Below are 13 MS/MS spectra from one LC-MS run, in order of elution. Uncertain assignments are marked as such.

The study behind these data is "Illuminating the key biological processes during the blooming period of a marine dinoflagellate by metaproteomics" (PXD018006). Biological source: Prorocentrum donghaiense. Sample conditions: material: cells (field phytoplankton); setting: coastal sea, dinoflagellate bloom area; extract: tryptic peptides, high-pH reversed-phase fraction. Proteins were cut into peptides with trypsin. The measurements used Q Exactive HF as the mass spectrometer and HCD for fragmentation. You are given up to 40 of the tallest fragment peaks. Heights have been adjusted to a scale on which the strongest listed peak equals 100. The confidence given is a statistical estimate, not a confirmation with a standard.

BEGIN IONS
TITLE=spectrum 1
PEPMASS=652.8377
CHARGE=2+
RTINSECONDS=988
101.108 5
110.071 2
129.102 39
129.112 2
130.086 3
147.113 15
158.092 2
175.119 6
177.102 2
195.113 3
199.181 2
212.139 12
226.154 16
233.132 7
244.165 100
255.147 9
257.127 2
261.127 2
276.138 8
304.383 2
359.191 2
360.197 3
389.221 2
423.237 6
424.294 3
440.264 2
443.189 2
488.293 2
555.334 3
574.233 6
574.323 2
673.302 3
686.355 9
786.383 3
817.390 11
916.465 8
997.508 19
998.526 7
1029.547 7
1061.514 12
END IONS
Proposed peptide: KM[+15.9949]IVMGAQADPK
Estimated confidence: confident
Modifications: oxidation on M2
Formula: C55H97N15O17S2
Error: -1.5 ppm
Order not fixed by the main ion series: K1-M2, G6-A9
Assignments: a1 = 101.108, y1-H2O = 129.102, y1-NH3 = 130.086, y1 = 147.113, b2-CH4SO = 212.139, y2-H2O = 226.154, int M[+15.9949]I-CO = 233.132, y2 = 244.165, int GAQ = 257.127, int M[+15.9949]I = 261.127, b2 = 276.138, y3 = 359.191, int M[+15.9949]IV = 360.197, b3 = 389.221, b4-CH4SO = 424.294, b4 = 488.293, b5-CH4SO = 555.334, y7 = 686.355, y8 = 817.390, y9 = 916.465, y10 = 1029.547, b10 = 1061.514

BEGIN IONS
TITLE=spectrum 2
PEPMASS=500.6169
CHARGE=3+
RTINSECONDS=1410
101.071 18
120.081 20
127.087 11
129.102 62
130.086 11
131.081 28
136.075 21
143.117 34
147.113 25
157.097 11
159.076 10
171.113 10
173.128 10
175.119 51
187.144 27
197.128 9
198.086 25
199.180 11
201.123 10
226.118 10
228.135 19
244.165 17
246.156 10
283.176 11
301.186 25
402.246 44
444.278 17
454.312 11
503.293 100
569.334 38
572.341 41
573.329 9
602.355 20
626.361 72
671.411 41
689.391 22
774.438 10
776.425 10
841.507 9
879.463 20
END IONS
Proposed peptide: RVVVDGPSSVTGVAR as its M+1 isotope
Estimated confidence: confident
Modifications: none
Formula: C63H111N21O21
Order not fixed by the main ion series: R1-V4, G12-V13
Assignments: b2-NH3 2+ = 120.081, int GV-CO = 129.102, int TG-CO = 131.081, int VA-CO = 143.117, int GV = 157.097, int TG = 159.076, int VA = 171.113, int VT-CO = 173.128, y1 = 175.119, int VT = 201.123, int GVA = 228.135, y2 = 246.156, y4 = 402.246, b4 = 454.312, y5 = 503.293, b5 = 569.334, y6 = 602.355, b6 = 626.361, y7 = 689.391, y8 = 776.425, b9-H2O = 879.463

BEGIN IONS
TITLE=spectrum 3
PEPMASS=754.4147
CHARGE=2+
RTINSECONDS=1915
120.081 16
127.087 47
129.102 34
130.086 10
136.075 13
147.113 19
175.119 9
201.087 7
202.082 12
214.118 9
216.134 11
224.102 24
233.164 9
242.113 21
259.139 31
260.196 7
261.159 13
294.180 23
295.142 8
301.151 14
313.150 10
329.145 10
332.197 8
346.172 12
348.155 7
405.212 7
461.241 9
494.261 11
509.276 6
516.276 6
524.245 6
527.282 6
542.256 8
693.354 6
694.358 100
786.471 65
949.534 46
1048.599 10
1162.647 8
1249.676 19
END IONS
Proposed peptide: SK[+43.0058]SNVYPNTTLLK
Estimated confidence: likely
Also possible: [+43.0058]-SKSNVYPNTTLLK [unlikely]
The fragments leave the site open.
Assignments, taking the likeliest candidate: y1-H2O = 129.102, y1-NH3 = 130.086, imm Y = 136.075, y1 = 147.113, b2-NH3 = 242.113, b2 = 259.139, y2 = 260.196, int PNT-H2O = 295.142, int SNV = 301.151, int PNT = 313.150, b3-NH3 = 329.145, b3 = 346.172, int PNTTL = 527.282, b5-NH3 = 542.256, y7 = 786.471, y8 = 949.534, y9 = 1048.599, y10 = 1162.647, y11 = 1249.676

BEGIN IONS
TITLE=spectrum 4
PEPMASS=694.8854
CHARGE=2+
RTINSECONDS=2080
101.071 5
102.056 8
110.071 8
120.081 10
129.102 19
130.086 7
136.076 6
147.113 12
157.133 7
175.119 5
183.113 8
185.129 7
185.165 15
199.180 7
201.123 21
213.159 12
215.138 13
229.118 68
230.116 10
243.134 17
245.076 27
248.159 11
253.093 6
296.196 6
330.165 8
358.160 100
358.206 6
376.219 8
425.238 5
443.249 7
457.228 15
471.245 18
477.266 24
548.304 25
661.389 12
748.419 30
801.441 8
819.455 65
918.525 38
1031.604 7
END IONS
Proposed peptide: IEDLVASIATQTK
Estimated confidence: likely
Assignments: imm Q = 101.071, imm E = 102.056, y1-H2O = 129.102, y1-NH3 = 130.086, y1 = 147.113, int IA-CO = 157.133, int SI-H2O = 183.113, int IA = 185.129, int LV-CO = 185.165, int SI = 201.123, int LV = 213.159, a2 = 215.138, int DL = 229.118, b2 = 243.134, int ED = 245.076, y2 = 248.159, a3 = 330.165, b3 = 358.160, y3-H2O = 358.206, y3 = 376.219, a4 = 443.249, int EDLV = 457.228, b4 = 471.245, y4 = 477.266, y5 = 548.304, y6 = 661.389, y7 = 748.419, y8-H2O = 801.441, y8 = 819.455, y9 = 918.525, y10 = 1031.604

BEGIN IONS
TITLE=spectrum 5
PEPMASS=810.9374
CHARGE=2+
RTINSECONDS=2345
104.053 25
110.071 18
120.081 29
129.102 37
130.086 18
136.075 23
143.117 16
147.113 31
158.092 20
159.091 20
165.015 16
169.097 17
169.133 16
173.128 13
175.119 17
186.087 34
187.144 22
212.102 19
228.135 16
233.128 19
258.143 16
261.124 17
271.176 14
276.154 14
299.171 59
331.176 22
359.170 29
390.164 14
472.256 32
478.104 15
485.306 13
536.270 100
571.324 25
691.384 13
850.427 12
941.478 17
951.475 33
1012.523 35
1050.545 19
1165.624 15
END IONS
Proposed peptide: no peptide assigned

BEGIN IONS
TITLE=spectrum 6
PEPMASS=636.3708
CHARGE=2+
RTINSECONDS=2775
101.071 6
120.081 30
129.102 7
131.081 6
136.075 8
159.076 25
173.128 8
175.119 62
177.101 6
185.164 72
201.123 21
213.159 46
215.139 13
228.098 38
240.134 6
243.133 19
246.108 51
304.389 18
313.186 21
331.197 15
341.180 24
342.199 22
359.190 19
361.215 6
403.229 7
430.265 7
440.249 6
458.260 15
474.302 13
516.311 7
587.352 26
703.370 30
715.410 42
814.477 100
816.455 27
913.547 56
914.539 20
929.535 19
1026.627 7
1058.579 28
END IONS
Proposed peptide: not identified

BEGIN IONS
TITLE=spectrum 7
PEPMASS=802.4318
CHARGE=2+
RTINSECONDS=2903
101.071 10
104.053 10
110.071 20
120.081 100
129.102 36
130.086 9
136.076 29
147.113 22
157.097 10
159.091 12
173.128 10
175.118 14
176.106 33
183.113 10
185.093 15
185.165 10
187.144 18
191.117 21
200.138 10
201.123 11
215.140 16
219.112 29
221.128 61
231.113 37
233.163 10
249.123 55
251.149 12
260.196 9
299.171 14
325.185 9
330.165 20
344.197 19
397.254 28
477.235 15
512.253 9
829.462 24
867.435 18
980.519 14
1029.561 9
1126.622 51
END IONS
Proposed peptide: FTLDPSLGEFVHIK as its M+1 isotope
Estimated confidence: confident
Modifications: none
Formula: C76H115N17O21
Order not fixed by the main ion series: F1-T2, L3-D4, S6-L7, G8-V11
Assignments: imm H = 110.071, imm F = 120.081, y1-H2O = 129.102, y1-NH3 = 130.086, y1 = 147.113, int PS-CO = 157.097, int SL-CO = 173.128, int SL-H2O = 183.113, int PS = 185.093, int TL-CO = 187.144, int SL = 201.123, int TL = 215.140, a2 = 221.128, b2-H2O = 231.113, b2 = 249.123, int HI = 251.149, y2 = 260.196, int TLD = 330.165, b3-H2O = 344.197, y3 = 397.254, b4 = 477.235, y7 = 829.462, y9 = 1029.561, y10 = 1126.622

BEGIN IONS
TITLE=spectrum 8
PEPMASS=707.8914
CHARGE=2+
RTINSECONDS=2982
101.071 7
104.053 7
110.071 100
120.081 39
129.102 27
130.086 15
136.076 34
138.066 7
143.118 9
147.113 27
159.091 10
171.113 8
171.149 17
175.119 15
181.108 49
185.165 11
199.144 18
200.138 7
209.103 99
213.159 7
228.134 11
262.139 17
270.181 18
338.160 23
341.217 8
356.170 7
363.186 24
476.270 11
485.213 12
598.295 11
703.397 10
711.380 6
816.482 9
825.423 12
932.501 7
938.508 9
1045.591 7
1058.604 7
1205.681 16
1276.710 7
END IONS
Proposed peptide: HAFEIINLLTDK as its M+1 isotope
Estimated confidence: confident
Modifications: none
Formula: C65H104N16O19
Order not fixed by the main ion series: none
Assignments: imm H = 110.071, imm F = 120.081, y1-H2O = 129.102, y1-NH3 = 130.086, y1 = 147.113, a2 = 181.108, int IN-CO = 200.138, b2 = 209.103, int IN = 228.134, y2 = 262.139, b3-H2O = 338.160, int IIN = 341.217, b3 = 356.170, y3 = 363.186, y4 = 476.270, b4 = 485.213, b5 = 598.295, y6 = 703.397, b6 = 711.380, y7 = 816.482, b7 = 825.423, b8 = 938.508, y9 = 1058.604, y10 = 1205.681, y11 = 1276.710

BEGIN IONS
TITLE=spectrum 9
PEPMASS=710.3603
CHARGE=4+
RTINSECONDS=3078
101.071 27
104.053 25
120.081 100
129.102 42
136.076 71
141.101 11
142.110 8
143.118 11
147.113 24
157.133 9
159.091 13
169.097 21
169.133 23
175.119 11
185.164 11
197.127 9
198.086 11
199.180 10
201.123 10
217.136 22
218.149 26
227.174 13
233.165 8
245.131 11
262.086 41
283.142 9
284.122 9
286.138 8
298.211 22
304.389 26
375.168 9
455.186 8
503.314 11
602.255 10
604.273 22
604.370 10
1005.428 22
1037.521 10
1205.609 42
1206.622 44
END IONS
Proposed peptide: NM[+15.9949]ITGASQADVALIMVPADGNFTTAIAK as its M+2 isotope
Estimated confidence: probable
Modifications: oxidation on M2
Formula: C122H202N32O41S2
Order not fixed by the main ion series: N1-M2, T4-A6, S7-D10, V11-V16, P17-A18, D19-F22, T24-I26
Assignments: imm Q = 101.071, imm M = 104.053, imm F = 120.081, y1-H2O = 129.102, int PA-CO = 141.101, y1 = 147.113, int PA = 169.097, int VP-CO = 169.133, int VP = 197.127, b2-CH4SO = 198.086, int LI-CO = 199.180, y2-NH3 = 201.123, int IM-CO = 217.136, y2 = 218.149, int LI = 227.174, int IM = 245.131, b2 = 262.086, int PAD = 284.122, int ADV = 286.138, int ALI = 298.211, b3 = 375.168, int PADGN = 455.186, y5 = 503.314, int PADGNF = 602.255, b6 = 604.273, y6 = 604.370, b10 = 1005.428, y10 = 1037.521, y12 = 1205.609, y12 13C = 1206.622

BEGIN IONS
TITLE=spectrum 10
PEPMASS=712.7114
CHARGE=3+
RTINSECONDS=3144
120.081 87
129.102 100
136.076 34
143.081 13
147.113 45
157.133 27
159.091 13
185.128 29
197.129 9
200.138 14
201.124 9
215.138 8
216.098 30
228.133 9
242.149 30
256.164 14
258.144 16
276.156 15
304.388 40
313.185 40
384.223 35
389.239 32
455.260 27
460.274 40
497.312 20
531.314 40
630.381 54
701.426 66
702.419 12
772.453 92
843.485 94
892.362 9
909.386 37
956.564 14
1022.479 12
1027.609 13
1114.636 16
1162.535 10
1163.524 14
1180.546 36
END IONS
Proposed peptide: FKSD[+14.0157]SDTNISAIAAAVAAIEK
Estimated confidence: unlikely
Also possible: FKSDSD[+14.0157]TNISAIAAAVAAIEK [unlikely]; FK[+14.0157]SDSDTNISAIAAAVAAIEK [unlikely]
The fragments leave the site open.
Assignments, taking the likeliest candidate: imm F = 120.081, y1-H2O = 129.102, int AA = 143.081, y1 = 147.113, int AI-CO = 157.133, int AI = 185.128, int NI-CO = 200.138, int IS = 201.124, int TN = 216.098, int NI = 228.133, int AAV = 242.149, int AIA = 256.164, y2-H2O = 258.144, y2 = 276.156, int AAAV = 313.185, y3 = 389.239, y4 = 460.274, y5 = 531.314, y6 = 630.381, y7 = 701.426, y8 = 772.453, y9 = 843.485, b8-NH3 = 892.362, b8 = 909.386, y10 = 956.564, b9 = 1022.479, y11 = 1027.609, y12 = 1114.636, b11-H2O = 1162.535, b11-NH3 = 1163.524, b11 = 1180.546

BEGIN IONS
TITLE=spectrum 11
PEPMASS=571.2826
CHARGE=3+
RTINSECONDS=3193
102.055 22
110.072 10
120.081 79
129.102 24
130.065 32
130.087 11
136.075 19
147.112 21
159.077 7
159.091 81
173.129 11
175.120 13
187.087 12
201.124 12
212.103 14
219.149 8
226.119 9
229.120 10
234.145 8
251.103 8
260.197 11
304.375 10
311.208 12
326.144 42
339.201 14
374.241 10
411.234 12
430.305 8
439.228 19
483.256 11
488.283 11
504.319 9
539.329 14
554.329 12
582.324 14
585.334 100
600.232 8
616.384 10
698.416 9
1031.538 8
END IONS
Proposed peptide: N[+0.9840]SSYFVEWIPNNIK
Estimated confidence: probable
Modifications: deamidation on N1
Formula: C80H114N18O24
Error: +0.4 ppm
Order not fixed by the main ion series: N1-F5, V6-W8
Assignments: imm E = 102.055, imm F = 120.081, y1-H2O = 129.102, y1-NH3 = 130.087, imm Y = 136.075, y1 = 147.112, imm W = 159.091, int VE-CO = 201.124, int PN = 212.103, int VE = 229.120, int SY = 251.103, y2 = 260.197, int PNN = 326.144, y3 = 374.241, int IPNN = 439.228, y4 = 488.283, y5 = 585.334, b5 = 600.232, y6 = 698.416

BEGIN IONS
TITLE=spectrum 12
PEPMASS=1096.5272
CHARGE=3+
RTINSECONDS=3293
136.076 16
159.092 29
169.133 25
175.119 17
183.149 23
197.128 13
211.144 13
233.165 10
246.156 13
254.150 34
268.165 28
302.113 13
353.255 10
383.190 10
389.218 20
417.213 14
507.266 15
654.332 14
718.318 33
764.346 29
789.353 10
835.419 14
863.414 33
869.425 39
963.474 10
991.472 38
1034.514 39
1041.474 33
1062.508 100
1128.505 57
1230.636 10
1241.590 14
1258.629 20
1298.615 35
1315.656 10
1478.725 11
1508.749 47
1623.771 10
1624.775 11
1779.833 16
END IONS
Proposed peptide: AFESETGVQPPVGFWDPLGLSSDGSAFNFAR as its M+2 isotope
Estimated confidence: possible
Assignments: imm W = 159.092, y1 = 175.119, y2 = 246.156, y4 = 507.266, y5 = 654.332, y8 = 869.425

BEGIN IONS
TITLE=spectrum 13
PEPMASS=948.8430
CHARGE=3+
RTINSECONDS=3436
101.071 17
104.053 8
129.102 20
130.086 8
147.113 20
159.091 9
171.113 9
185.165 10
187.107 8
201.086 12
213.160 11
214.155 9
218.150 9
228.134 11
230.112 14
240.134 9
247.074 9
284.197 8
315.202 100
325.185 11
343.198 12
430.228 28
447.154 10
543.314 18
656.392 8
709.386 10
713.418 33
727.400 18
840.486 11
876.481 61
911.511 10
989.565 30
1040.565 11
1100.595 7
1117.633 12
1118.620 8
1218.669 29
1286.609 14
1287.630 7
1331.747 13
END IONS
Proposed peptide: none found